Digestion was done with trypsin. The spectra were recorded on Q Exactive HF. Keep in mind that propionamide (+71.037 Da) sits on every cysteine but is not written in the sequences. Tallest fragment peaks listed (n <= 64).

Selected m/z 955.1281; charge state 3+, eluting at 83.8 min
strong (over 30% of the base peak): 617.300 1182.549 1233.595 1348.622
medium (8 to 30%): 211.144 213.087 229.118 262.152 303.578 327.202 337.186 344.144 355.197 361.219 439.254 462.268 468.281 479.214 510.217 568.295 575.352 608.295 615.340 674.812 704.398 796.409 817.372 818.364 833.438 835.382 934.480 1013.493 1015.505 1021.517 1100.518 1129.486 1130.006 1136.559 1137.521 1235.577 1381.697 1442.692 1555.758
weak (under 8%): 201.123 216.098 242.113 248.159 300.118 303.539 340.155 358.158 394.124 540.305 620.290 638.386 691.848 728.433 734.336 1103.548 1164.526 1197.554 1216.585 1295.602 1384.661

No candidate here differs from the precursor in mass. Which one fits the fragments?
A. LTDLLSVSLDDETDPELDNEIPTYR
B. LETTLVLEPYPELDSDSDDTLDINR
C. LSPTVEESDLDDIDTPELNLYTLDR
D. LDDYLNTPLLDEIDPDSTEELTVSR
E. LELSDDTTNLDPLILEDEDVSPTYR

D; LDDYLNTPLLDEIDPDSTEELTVSR.

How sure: firm, 99%
Explained peaks: 201.123 (a2) | 211.144 (int(PL)) | 213.087 (int(DP)) | 216.098 (int(NT)) | 229.118 (b2) | 262.152 (y2) | 300.118 (int(PDS)) | 344.144 (b3) | 358.158 (int(LDE)) | 361.219 (y3) | 394.124 (int(DDY)) | 439.254 (int(PLLD)) | 462.268 (y4) | 568.295 (int(PLLDE)) | 575.352 (y5) | 608.295 (y11-H2O++) | 617.300 (y11++) | 620.290 (b5) | 674.812 (y12++) | 704.398 (y6) | 734.336 (b6) | 817.372 (b7-H2O) | 818.364 (b7-NH3) | 833.438 (y7) | 835.382 (b7) | 934.480 (y8) | 1021.517 (y9) | 1233.595 (y11) | 1348.622 (y12) | 1384.661 (b12-H2O)